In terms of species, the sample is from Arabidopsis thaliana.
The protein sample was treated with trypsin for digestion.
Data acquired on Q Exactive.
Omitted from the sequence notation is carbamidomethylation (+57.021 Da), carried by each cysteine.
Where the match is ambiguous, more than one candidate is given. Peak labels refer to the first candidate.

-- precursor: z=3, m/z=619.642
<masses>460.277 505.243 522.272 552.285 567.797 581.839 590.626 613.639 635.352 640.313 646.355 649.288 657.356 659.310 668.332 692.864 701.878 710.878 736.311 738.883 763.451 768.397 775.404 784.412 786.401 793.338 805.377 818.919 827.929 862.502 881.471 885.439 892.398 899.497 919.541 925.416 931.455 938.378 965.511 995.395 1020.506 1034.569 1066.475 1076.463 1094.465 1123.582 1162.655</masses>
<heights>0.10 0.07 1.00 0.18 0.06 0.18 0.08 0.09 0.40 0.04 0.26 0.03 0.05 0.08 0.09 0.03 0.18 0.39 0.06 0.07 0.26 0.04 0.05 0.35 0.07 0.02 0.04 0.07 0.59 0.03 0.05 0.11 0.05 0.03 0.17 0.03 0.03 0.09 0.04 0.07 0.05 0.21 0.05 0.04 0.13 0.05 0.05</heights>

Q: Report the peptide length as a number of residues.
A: A total of 16 residues.

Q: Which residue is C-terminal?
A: Arginine, symbol R.

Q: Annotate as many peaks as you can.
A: 522.27 y(4); 635.35 y(5); 763.45 y(6); 862.50 y(7); 919.54 y(8); 460.28 y(8) 2+; 1034.57 y(9); 1162.66 y(10); 581.84 y(10) 2+; 646.36 y(11) 2+; 710.88 y(12) 2+; 784.41 y(13) 2+; 827.93 y(14) 2+; 552.29 y(14) 3+; 885.44 y(15) 2+; 590.63 y(15) 3+; 938.38 b(8); 995.40 b(9); 1094.47 b(10); 668.33 b(12) 2+; 505.24 y(4)-NH3; 701.88 y(12)-H2O 2+; 775.40 y(13)-H2O 2+; 818.92 y(14)-H2O 2+; 1076.46 b(10)-H2O; 659.31 b(12)-H2O 2+; 1066.48 a(10); 613.64 parent-H2O 3+

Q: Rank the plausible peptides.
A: SDSFEEKDGVKLPSYR (prob. 99%)